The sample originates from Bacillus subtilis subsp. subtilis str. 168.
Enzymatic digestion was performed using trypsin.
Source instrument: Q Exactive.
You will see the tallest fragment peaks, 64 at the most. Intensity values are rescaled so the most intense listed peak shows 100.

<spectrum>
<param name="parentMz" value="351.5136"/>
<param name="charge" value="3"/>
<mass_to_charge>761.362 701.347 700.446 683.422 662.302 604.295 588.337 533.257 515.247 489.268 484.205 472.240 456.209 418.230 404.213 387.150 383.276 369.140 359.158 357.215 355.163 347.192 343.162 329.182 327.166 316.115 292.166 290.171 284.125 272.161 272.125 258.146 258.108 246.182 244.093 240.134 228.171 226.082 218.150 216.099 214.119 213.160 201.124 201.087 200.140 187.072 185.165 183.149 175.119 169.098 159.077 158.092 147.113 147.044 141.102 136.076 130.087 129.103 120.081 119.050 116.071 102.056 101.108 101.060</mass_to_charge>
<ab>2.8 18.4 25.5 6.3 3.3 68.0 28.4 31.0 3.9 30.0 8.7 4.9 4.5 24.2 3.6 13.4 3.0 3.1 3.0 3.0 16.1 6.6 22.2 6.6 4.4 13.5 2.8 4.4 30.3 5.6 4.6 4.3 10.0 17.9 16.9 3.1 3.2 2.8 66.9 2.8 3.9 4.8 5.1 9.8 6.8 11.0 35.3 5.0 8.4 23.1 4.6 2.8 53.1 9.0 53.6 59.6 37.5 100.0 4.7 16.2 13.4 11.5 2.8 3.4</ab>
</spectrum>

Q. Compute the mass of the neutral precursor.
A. 1051.519 Da [(m/z − 1.00728) × 3].

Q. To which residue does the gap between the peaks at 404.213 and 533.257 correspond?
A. The gap comes to 129.044. The residue that fits is glutamate (E), residue mass 129.043.

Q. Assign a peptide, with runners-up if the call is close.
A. YKVEENE(+14.02)K - 90%

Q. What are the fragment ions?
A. 101.108 = imm. K | 102.056 = imm. E | 129.103 = y1-H2O | 130.087 = y1-NH3 | 136.076 = imm. Y | 147.113 = y1 | 272.161 = y2-H2O | 290.171 = y2 | 292.166 = b2 | 357.215 = int(KVE) | 369.140 = int(ENE(+14.02)-H2O) | 387.150 = int(ENE(+14.02)) | 404.213 = y3 | 515.247 = y4-H2O | 533.257 = y4 | 662.302 = y5 | 761.362 = y6

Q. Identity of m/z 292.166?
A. What appears at m/z 292.166 is b2, namely the first 2 residues (YK), charge 1+.

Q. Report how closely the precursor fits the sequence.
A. Calc. m/z 351.5135, error +0.4 ppm.

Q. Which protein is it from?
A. Phosphoglucosamine mutase (glmM, O34824), residues 382 to 389.